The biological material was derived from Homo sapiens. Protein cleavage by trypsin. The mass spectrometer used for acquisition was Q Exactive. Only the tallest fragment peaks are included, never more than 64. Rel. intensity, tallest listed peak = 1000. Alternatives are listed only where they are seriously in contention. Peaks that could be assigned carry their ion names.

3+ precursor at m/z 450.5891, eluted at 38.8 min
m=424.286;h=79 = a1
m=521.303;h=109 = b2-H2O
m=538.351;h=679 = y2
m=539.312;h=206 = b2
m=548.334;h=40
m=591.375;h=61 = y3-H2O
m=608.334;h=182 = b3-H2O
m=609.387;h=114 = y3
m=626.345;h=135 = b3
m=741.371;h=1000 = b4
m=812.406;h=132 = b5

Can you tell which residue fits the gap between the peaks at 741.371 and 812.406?
The spacing of 71.035 matches alanine (A), whose residue mass is 71.037.

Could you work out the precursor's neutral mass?
The value is 1348.745 Da, the product of (m/z − 1.00728) and 3.

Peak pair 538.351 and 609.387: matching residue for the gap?
That is a gap of 71.036, so it matches alanine (A) (residue mass 71.037).

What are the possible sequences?
[TMTpro]-FSSDASK[TMTpro]
Confidence in the match: very strong, 98%

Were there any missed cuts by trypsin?
No missed cleavages.

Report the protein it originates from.
Filamin-C (FLNC, Q14315), residues 2631 to 2637.